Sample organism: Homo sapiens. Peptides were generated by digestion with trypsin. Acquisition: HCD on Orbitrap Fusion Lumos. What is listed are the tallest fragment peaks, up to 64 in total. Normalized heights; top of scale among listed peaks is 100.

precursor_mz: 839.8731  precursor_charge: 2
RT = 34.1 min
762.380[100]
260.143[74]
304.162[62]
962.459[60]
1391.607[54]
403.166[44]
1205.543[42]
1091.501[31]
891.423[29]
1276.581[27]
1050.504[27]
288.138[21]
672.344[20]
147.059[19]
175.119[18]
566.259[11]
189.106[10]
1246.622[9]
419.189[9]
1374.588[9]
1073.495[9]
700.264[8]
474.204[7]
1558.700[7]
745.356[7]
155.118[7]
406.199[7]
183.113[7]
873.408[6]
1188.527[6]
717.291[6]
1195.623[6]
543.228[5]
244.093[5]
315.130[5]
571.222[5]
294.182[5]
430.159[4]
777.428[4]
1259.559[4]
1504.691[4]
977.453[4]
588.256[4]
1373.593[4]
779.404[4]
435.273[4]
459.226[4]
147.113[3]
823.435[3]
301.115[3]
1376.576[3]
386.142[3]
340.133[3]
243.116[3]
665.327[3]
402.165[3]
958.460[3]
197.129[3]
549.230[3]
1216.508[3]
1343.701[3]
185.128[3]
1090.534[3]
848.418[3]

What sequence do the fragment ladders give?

Precursor m/z 839.8731, charge 2+, neutral mass 1677.732 Da.

y ions, from the C-terminus, starting at water plus a proton (19.018):
y1 175.119: +156.101 = R
y2 304.162: +129.043 = E
y3 419.189: +115.027 = D
y4 566.259: +147.070 = F
y5 665.327: +99.068 = V
y6 762.380: +97.053 = P
y7 891.423: +129.043 = E
y8 962.459: +71.036 = A
y9 1091.501: +129.042 = E
y10 1205.543: +114.042 = N
y11 1276.581: +71.038 = A
y12 1391.607: +115.026 = D
y13 1504.691: +113.084 = L/I
What is left from the last y ion to MH+: 174.05 = a gap consistent with S + S

From the N-terminus, the b series, with one proton (1.007) as its origin:
b2 288.138: +287.131 = maybe M + R, or T + W; order not shown
b3 403.166: +115.028 = D
b4 474.204: +71.038 = A
b6 717.291: +243.087 = maybe D + Q, or E + N, or G + W; order not shown

These singly charged ions give only part of the sequence: <gap 174.05>LDANEAEPVFDER. Leu and Ile weigh the same, so both are written L.

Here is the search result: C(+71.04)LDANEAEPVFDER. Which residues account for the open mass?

174.05: C(+71.04), 174.046 by calculation
Total: 1677.730 Da calculated, 1677.732 Da from the precursor.

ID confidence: highly likely, 90%
Fragment assignments: y1+ 175.119; y2+ 304.162; y3+ 419.189; y4+ 566.259; y5+ 665.327; y6+ 762.380; y7+ 891.423; y8+ 962.459; y9+ 1091.501; y10+ 1205.543; y11+ 1276.581; y12+ 1391.607; y13+ 1504.691; b2+ 288.138; b3+ 403.166; b4+ 474.204; b6+ 717.291; y3-NH3+ 402.165; y4-NH3+ 549.230; y6-NH3+ 745.356; y7-H2O+ 873.408; y9-H2O+ 1073.495; y10-NH3+ 1188.527; y11-NH3+ 1259.559; y12-H2O+ 1373.593; y12-NH3+ 1374.588; b5-NH3+ 571.222; b6-NH3+ 700.264; a1+ 147.059; a2+ 260.143; internal PV 197.129; internal NE 244.093; internal DAN 301.115; internal ANE 315.130; internal DANE 430.159; internal PVFD 459.226